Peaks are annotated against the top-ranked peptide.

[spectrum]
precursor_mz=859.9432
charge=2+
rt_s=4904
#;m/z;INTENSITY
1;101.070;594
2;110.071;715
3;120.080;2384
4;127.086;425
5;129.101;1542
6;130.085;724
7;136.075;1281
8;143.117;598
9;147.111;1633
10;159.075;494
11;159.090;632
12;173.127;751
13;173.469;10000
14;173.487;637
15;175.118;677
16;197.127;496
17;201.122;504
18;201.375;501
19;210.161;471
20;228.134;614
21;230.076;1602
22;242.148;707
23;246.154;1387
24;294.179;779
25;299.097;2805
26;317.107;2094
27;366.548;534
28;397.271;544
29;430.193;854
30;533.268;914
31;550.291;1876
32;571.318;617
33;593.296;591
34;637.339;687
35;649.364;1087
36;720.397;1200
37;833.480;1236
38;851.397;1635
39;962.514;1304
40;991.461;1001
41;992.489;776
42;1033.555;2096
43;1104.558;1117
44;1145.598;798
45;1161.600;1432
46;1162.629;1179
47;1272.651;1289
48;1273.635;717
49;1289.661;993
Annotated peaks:
101.070,Q immonium
120.080,F immonium
129.101,y1-H2O
130.085,y1-NH3
147.111,y1
173.127,int(SL-CO)
201.122,int(SL)
228.134,int(VQ)
230.076,b2
242.148,int(LQ)
294.179,y2
299.097,b3-H2O
317.107,b3
430.193,b4
533.268,y4-NH3
550.291,y4
649.364,y5
720.397,y6
833.480,y7
962.514,y8
1033.555,y9
1161.600,y10
1272.651,y11-NH3
1289.661,y11
Peptide: DNSLQQAELAVQQFK
Confidence: 99%
PTMs: none
Elemental formula: C74H119N21O26
Monoisotopic mass: 1717.8635 Da
Explained intensity: 52%
Bonds covered: 12 of 14
Protein's organism: Labeo rohita
Observed mass: 1717.872 Da

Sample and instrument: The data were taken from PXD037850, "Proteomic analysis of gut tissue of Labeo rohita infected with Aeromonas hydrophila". Source species: Labeo rohita. Experimental condition: material: intestine tissue; treatment: vehicle (PBS injection); time: 48 hours post infection. Proteolysis was carried out with trypsin. Acquired on Orbitrap Fusion with HCD.